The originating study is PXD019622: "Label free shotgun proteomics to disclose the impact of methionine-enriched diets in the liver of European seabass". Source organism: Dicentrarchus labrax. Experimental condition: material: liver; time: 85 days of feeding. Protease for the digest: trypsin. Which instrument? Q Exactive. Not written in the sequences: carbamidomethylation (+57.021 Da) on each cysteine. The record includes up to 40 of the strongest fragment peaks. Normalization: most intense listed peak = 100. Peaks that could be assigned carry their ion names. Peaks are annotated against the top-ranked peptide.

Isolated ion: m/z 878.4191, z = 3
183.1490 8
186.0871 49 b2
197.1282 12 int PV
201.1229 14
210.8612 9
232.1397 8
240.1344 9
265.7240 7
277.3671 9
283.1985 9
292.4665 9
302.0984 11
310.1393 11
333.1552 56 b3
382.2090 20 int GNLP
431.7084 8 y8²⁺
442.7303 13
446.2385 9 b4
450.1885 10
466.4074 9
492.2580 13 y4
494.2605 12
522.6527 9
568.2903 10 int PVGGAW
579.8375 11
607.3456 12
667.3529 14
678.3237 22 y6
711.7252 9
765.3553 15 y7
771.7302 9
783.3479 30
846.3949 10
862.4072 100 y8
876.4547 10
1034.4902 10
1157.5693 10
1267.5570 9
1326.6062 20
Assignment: GQFIPVGGAWVEMDGNLPSGESMVR (very likely, 90%)
Mods: none | Chemical formula: C115H177N31O36S2 | Monoisotopic mass: 2632.2414 Da | Precursor mass error: -2.2 ppm | Matched intensity: 50% | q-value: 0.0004 | From protein: alpha-mannosidase (man2c1, A0A8C4I753) | Protein's organism: Dicentrarchus labrax | Order not fixed by the main ion series: G1-Q2, P5-L17, G20-E21, S22-R25